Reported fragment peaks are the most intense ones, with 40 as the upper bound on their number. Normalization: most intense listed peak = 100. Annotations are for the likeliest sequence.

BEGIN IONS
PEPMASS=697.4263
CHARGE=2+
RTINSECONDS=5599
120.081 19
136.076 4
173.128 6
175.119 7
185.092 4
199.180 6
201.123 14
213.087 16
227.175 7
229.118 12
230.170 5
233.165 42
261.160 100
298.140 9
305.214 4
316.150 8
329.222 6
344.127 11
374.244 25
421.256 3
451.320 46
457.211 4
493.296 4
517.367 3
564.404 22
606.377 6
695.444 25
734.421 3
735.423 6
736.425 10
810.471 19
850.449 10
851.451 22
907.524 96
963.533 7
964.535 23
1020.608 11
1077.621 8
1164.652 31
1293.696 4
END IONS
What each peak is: 451.32 [y1]; 564.40 [y2]; 695.44 [y3]; 810.47 [y4]; 907.52 [y5]; 1020.61 [y6]; 261.16 [b2]; 374.24 [b3]; 233.17 [a2]; 185.09 [internal PD-CO]; 199.18 [internal LI-CO]; 213.09 [internal PD]; 227.18 [internal LI]; 344.13 [internal PDM]; 457.21 [internal LPDM]; 120.08 [imm. F]; 305.21 [tag ion]
Candidate sequences: {"FLILPDMLK[TMTpro]": "99%"}
Modified residues: a TMTpro tag on K9 | Elemental formula: C61[13C]7H113N11[15N]2O15S | Monoisotopic mass: 1392.8375 Da | Matched intensity: 68% | Cleavages seen: 7 of 8 | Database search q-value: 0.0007 | Measured neutral mass: 1392.838 Da | Residues whose order the peaks leave open: F1-L2

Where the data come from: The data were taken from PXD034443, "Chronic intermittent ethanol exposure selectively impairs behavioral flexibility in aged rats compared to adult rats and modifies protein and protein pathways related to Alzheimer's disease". This sample is of Rattus norvegicus origin. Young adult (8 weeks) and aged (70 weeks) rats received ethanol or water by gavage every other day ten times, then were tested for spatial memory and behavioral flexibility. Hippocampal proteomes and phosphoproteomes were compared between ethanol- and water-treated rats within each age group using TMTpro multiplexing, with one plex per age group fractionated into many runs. Sample conditions: material: hippocampus; time: young adult (8 weeks old at start); tmt mix: ethanol gavage and water gavage rats; fraction: 17. Proteolytic enzyme: trypsin. Acquisition instrument: Q Exactive HF.